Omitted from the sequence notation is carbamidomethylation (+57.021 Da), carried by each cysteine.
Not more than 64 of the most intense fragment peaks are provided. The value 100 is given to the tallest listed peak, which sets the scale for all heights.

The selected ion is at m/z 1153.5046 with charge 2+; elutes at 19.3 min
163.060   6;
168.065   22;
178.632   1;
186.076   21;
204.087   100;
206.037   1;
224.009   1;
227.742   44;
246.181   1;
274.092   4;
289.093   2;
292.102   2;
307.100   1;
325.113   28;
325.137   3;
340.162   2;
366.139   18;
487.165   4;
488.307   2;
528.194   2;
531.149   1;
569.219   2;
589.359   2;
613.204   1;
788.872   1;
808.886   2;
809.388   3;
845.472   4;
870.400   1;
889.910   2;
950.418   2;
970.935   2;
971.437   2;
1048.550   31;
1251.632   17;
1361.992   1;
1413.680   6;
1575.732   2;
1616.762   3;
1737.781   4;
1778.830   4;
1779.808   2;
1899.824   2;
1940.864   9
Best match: ANATIEVK with an N-glycan of about 1461 Da, composition not settled - 0.90
Measured neutral mass: 2304.995 Da
Fragment ions:
HexNAc 204.087
Y1 1048.550
HexNAc-2H2O 168.065
HexNAc-H2O 186.076
HexHexNAc 366.139
Y2 1251.632
Y3 1413.680
Y0 845.472
Y5 1737.781
y4 488.307
Y4 1575.732
y5 589.359
Hex2HexNAc 528.194
b4-18 340.162
y2 246.181

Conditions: The digestion used trypsin. Fragmented by HCD.